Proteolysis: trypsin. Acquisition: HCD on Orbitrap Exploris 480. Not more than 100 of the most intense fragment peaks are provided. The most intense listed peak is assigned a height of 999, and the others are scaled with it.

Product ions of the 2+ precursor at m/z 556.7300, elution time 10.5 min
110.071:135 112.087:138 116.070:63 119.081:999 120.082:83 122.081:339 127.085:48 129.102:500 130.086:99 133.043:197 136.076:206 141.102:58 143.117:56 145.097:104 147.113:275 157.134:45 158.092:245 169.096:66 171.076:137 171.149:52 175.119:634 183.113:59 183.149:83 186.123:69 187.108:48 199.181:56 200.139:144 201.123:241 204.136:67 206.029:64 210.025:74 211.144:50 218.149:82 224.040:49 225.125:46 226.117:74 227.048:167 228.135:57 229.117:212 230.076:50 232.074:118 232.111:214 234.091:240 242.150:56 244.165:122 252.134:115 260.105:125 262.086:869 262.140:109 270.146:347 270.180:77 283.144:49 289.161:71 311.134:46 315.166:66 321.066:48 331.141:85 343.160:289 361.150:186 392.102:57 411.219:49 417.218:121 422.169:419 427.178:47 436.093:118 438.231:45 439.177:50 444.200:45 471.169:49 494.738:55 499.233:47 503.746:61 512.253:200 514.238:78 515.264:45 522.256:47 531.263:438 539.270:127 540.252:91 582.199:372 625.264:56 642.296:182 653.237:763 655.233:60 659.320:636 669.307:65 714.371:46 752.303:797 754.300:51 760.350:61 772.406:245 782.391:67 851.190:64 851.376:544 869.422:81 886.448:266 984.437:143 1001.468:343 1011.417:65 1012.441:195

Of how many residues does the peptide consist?
The peptide has 9 residues.

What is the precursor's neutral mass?
Take the m/z, subtract 1.00728, multiply what remains by 2, and you get 1111.445 Da.

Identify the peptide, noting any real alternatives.
TC[+57.0215]VVAC[+57.0215]C[+57.0215]DK - confident, 99%

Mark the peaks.
| m/z | ion |
|---|---|
| 147.113 | y(1) |
| 262.140 | y(2) |
| 422.169 | y(3) |
| 582.199 | y(4) |
| 653.237 | y(5) |
| 752.303 | y(6) |
| 851.376 | y(7) |
| 1011.417 | y(8) |
| 262.086 | b(2) |
| 361.150 | b(3) |
| 531.263 | b(5) |
| 129.102 | y(1)-H2O |
| 130.086 | y(1)-NH3 |
| 234.091 | a(2) |
| 270.180 | int VVA |
| 331.141 | int VAC[+57.0215] |
| 392.102 | int AC[+57.0215]C[+57.0215] |
| 436.093 | int C[+57.0215]C[+57.0215]D |
| 133.043 | Imm-C(cam) |